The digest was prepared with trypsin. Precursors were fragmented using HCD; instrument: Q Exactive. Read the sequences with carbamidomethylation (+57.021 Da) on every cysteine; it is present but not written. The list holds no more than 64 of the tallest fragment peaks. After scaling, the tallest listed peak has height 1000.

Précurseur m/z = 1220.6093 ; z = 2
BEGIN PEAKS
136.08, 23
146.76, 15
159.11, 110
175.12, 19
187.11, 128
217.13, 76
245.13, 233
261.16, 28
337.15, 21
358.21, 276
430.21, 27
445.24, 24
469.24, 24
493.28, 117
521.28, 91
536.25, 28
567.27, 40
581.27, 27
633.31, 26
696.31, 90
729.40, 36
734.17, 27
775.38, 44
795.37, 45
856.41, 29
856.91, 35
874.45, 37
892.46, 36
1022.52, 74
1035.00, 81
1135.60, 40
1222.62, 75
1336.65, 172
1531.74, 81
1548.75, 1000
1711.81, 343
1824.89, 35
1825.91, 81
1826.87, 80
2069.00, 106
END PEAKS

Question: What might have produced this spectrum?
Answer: SVGQPFLYPDNSLNLVENFMR (0.90)

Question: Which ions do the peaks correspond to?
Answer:
136.08 → immonium Y
159.11 → a2
175.12 → y1
187.11 → b2
217.13 → int. PF-CO
245.13 → int. PF
358.21 → int. PFL
430.21 → int. GQPF
469.24 → b5
521.28 → int. PFLY
567.27 → y4
696.31 → y5
729.40 → b7
795.37 → y6
856.41 → y14^2
856.91 → y14^2 iso1
874.45 → b8-H2O
892.46 → b8
1022.52 → y8
1035.00 → y17^2
1135.60 → y9
1222.62 → y10
1336.65 → y11
1531.74 → y13-NH3
1548.75 → y13
1711.81 → y14
1824.89 → y15
2069.00 → y17

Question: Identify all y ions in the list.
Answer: y1, y4, y5, y6, y8, y9, y10, y11, y13, y14, y15 and y17.

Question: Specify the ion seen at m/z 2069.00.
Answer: At m/z 2069.00 the ion is y17, which denotes the last 17 residues (PFLYPDNSLNLVENFMR), charge 1+.